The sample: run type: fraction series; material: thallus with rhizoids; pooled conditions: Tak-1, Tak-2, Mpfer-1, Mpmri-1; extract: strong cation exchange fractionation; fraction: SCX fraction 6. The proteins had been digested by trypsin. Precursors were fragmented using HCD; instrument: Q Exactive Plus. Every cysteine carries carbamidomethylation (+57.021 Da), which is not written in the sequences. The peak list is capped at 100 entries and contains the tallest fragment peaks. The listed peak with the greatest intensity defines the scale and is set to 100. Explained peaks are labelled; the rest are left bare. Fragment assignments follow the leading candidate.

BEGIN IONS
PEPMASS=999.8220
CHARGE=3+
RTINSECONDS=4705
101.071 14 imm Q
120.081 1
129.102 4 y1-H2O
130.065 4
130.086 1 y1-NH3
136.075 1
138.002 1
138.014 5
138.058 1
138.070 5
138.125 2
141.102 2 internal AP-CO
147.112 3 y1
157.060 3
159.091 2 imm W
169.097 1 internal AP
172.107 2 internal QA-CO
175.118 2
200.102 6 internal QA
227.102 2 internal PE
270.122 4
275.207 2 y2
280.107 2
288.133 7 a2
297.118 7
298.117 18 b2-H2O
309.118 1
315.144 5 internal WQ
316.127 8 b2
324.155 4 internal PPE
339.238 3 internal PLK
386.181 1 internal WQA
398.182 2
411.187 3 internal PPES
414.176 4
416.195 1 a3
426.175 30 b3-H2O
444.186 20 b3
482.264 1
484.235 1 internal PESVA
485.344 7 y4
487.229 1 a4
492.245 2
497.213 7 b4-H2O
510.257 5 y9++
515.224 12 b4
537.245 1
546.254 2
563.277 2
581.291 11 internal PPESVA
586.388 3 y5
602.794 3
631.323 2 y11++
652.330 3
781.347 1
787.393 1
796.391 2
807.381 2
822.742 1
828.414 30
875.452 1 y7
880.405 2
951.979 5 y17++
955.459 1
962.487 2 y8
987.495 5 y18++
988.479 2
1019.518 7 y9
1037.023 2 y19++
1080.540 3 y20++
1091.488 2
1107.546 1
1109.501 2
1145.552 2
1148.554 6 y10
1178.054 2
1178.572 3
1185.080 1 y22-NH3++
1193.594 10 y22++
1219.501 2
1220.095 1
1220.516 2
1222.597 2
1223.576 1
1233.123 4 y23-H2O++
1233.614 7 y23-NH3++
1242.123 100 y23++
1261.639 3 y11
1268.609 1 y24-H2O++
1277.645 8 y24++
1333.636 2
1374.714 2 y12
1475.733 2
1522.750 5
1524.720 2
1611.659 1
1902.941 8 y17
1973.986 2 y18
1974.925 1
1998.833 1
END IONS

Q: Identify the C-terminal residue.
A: Lysine (K).

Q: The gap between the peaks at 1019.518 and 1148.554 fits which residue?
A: A difference of 129.036 is observed; it matches glutamate (E), residue mass 129.043.

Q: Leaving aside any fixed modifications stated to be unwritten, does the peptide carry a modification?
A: Negative.

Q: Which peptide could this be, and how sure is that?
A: EWQAPPESVAPENSTLLEGSCETPLKK [near certain]

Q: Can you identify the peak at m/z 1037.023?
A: For m/z 1037.023, the assignment is y19++: the last 19 residues (VAPENSTLLEGSCETPLKK), charge 2+.